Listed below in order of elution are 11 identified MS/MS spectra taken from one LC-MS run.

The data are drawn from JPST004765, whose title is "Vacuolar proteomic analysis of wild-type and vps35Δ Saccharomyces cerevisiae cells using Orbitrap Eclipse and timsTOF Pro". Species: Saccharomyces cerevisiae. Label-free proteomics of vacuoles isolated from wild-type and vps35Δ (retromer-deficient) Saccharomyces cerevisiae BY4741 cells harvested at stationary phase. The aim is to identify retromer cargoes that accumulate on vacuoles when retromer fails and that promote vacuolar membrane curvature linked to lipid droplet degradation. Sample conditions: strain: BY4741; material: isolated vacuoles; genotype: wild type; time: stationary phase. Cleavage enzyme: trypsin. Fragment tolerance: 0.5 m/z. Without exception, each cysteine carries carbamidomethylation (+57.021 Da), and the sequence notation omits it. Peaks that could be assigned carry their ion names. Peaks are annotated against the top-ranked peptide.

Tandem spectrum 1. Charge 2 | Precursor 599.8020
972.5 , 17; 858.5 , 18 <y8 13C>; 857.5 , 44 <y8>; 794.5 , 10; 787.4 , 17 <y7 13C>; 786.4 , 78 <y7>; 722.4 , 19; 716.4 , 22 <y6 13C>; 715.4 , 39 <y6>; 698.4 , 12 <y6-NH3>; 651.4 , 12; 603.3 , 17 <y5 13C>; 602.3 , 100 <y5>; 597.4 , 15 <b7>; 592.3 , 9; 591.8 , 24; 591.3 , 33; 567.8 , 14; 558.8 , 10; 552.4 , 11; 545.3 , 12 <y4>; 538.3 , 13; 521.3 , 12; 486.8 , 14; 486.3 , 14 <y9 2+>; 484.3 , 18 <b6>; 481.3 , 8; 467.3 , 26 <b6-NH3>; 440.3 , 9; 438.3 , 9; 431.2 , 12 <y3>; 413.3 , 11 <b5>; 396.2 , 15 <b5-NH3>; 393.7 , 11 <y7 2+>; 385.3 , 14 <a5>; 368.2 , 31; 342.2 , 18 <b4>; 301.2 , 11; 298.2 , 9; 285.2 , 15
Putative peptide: GGINAALGNM(+15.99)HK
Posterior probability: 99%
Source protein: Succinate dehydrogenase [ubiquinone] flavoprotein subunit, mitochondrial (SDH1, Q00711); Location: 96-107; Protein's organism: Saccharomyces cerevisiae; Observed mass: 1197.589 Da; Termini: one end was not made by the enzyme

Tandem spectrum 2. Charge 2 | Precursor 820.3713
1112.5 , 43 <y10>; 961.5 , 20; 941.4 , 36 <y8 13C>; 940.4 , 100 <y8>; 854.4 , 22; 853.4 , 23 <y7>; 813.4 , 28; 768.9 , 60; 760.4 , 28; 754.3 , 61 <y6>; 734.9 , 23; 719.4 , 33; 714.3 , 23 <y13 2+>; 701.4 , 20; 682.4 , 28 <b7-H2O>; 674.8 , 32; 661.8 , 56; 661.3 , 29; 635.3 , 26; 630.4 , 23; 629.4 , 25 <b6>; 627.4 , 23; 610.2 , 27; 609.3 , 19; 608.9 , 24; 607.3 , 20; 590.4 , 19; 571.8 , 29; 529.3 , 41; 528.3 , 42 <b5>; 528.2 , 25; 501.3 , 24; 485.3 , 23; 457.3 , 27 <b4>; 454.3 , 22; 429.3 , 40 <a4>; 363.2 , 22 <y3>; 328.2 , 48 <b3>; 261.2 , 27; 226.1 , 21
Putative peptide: VLDEATASVDM(+15.99)ETDK
Posterior probability: 99%
Source protein: Bile pigment transporter 1 (BPT1, P14772); Location: 1478-1492; Protein's organism: Saccharomyces cerevisiae; Observed mass: 1638.728 Da; Termini: one end was not made by the enzyme

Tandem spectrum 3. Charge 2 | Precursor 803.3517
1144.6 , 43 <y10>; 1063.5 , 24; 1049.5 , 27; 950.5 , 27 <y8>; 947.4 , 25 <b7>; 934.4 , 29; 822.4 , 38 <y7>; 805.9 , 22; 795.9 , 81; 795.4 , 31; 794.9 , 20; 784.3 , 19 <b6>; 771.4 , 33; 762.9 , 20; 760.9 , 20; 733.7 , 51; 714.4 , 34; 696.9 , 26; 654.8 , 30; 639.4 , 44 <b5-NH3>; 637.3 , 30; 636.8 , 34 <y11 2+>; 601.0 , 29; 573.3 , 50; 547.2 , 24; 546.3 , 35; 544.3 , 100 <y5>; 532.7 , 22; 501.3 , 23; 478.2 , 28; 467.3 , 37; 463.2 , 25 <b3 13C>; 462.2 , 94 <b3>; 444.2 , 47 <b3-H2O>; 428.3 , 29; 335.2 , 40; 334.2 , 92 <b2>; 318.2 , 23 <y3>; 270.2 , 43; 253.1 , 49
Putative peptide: WM(+15.99)QPPQYDPEGNK
Posterior probability: 99%
Source protein: Calcium-transporting ATPase 2 (PMC1, P38929); Location: 136-148; Protein's organism: Saccharomyces cerevisiae; Observed mass: 1604.689 Da; Termini: one end was not made by the enzyme

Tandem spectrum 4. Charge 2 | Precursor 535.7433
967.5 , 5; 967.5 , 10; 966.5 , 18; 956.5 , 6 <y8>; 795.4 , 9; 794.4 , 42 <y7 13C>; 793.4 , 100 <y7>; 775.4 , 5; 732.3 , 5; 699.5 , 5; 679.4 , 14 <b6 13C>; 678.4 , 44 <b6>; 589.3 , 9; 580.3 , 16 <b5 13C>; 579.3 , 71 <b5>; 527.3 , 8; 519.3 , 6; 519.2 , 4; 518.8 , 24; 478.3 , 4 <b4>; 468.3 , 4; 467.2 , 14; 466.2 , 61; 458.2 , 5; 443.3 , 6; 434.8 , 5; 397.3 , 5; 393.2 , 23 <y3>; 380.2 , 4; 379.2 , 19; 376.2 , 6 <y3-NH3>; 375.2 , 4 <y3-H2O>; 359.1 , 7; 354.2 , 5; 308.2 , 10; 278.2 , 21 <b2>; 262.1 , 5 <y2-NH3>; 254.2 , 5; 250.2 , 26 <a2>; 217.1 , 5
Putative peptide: NYSLTVNME
Posterior probability: 98%
Source protein: Minichromosome maintenance protein 5 (MCM5, P29496); Location: 58-66; Protein's organism: Saccharomyces cerevisiae; Observed mass: 1069.472 Da; Termini: one end was not made by the enzyme

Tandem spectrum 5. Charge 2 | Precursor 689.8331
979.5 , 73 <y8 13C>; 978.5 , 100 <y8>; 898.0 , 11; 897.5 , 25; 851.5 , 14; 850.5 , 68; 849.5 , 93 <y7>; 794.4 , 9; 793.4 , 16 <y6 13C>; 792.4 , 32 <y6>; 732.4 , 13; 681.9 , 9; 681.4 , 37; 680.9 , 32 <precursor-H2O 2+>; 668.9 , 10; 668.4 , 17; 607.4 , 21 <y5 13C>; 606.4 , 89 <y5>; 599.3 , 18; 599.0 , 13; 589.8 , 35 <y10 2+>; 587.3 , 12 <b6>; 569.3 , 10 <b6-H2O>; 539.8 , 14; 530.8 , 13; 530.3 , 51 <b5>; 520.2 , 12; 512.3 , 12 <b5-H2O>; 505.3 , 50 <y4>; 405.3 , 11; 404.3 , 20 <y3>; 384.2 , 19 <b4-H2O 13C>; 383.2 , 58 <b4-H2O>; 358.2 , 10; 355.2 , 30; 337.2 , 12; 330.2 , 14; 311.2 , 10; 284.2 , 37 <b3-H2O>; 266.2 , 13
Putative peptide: EATVEGWTTQTR
Posterior probability: 99%
Source protein: Intermembrane lipid transfer protein VPS13 (VPS13, Q07878); Location: 664-675; Protein's organism: Saccharomyces cerevisiae; Observed mass: 1377.652 Da; Termini: one end was not made by the enzyme

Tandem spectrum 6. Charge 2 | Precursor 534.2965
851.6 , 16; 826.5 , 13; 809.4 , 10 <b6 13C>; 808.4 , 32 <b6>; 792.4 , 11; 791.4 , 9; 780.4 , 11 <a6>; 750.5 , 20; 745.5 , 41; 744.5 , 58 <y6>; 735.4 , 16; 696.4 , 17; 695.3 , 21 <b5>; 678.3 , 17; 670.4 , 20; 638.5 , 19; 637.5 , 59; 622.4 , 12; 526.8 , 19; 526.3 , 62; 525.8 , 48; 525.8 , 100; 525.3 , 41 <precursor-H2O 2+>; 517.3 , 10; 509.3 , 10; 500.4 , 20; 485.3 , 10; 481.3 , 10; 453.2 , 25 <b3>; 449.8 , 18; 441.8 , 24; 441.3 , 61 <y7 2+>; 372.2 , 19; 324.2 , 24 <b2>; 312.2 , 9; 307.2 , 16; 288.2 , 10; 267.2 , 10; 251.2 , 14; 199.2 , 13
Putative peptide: WHEELLLK
Posterior probability: 99%
Source protein: Uncharacterized vacuolar membrane protein YNL115C (YNL115C, P53925); Location: 452-459; Protein's organism: Saccharomyces cerevisiae; Observed mass: 1066.578 Da; Termini: one end was not made by the enzyme

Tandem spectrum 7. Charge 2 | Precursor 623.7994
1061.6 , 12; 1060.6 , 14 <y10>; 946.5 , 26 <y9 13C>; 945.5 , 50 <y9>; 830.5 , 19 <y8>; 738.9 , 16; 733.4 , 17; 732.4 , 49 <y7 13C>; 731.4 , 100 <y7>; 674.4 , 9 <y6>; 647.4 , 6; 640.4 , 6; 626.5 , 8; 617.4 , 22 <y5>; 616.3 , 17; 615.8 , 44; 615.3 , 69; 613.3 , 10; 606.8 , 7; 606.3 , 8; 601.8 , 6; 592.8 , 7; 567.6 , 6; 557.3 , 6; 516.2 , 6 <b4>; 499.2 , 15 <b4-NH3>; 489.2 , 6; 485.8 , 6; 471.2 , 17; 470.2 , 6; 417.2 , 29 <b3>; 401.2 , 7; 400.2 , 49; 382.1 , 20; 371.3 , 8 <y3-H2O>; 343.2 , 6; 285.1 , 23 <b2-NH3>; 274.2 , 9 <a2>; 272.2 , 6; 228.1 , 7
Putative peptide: WDDVGGLDEIK
Posterior probability: 99%
Source protein: Cell division control protein 48 (CDC48, P25694); Location: 486-496; Protein's organism: Saccharomyces cerevisiae; Observed mass: 1245.584 Da; Termini: one end was not made by the enzyme

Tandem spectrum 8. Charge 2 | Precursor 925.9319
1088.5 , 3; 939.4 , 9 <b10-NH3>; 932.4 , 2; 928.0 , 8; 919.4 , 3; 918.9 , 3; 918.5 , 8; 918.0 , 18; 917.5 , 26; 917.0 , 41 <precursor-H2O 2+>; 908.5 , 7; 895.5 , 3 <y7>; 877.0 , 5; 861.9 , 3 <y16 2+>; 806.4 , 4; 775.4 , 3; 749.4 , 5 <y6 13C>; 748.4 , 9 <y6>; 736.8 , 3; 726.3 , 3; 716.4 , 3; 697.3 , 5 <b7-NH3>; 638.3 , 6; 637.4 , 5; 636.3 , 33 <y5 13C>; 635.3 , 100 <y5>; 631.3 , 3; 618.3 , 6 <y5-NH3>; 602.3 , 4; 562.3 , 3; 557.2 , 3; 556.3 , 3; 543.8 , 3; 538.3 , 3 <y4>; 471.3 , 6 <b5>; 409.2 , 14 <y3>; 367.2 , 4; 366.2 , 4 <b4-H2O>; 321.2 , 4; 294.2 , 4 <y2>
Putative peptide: QPASSQDGNAFIPEDFK
Posterior probability: 99%
Source protein: Bax inhibitor 1 (BXI1, P48558); Location: 18-34; Protein's organism: Saccharomyces cerevisiae; Observed mass: 1849.849 Da; Termini: one end was not made by the enzyme

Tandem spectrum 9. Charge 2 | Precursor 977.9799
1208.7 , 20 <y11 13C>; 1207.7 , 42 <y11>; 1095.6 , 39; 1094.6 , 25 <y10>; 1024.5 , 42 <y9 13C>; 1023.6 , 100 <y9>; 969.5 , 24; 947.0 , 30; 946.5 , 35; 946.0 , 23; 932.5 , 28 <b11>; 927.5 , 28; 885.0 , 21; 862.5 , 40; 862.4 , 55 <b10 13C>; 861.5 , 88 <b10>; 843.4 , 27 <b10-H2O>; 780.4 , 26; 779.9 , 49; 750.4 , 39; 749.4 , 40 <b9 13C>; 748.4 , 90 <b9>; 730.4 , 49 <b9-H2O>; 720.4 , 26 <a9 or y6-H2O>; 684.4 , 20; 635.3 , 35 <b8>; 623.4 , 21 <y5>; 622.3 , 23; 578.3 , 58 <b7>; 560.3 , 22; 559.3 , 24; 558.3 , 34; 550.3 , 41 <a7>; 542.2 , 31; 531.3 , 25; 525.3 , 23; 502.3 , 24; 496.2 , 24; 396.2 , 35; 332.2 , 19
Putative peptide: AM(+15.99)SSGGAGIIAPSTDSLTFR
Posterior probability: 90%
Source protein: Low-affinity phosphate transporter PHO91 (PHO91, P27514); Location: 390-409; Protein's organism: Saccharomyces cerevisiae; Observed mass: 1953.945 Da; Termini: one end was not made by the enzyme

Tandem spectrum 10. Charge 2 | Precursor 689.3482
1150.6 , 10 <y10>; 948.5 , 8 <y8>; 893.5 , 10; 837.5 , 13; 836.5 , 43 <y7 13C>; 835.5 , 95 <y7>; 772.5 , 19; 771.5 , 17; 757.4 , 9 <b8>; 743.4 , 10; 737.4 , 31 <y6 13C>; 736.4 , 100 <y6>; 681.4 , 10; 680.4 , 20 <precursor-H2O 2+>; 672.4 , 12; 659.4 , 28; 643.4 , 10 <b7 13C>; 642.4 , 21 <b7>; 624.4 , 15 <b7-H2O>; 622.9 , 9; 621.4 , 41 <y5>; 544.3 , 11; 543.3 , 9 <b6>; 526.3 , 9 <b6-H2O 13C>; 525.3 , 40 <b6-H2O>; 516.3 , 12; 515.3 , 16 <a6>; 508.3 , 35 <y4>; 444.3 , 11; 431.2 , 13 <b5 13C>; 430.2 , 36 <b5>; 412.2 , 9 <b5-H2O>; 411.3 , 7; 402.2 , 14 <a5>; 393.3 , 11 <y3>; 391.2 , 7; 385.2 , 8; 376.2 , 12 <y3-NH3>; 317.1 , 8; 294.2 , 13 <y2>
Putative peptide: GGIDSLVDIDVM(+15.99)K
Posterior probability: 99%
Source protein: Sterol esterase TGL1 (TGL1, P34163); Location: 366-378; Protein's organism: Saccharomyces cerevisiae; Observed mass: 1376.682 Da; Termini: one end was not made by the enzyme

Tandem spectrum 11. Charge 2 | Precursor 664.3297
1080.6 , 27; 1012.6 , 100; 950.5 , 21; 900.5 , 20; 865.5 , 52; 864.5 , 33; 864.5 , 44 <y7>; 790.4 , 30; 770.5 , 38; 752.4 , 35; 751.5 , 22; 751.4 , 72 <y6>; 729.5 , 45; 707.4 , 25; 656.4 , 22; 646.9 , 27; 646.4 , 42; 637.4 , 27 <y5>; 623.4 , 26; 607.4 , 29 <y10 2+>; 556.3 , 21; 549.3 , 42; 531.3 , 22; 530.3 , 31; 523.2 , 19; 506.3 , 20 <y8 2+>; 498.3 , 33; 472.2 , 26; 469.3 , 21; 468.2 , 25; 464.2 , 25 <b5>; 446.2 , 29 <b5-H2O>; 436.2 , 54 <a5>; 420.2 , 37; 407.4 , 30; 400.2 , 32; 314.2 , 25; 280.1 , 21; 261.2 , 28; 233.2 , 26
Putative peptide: GGSDFLNDYVLK
Posterior probability: 90%
Source protein: Guanine nucleotide-binding protein alpha-1 subunit (GPA1, P08539); Location: 136-147; Protein's organism: Saccharomyces cerevisiae; Observed mass: 1326.645 Da; Termini: one end was not made by the enzyme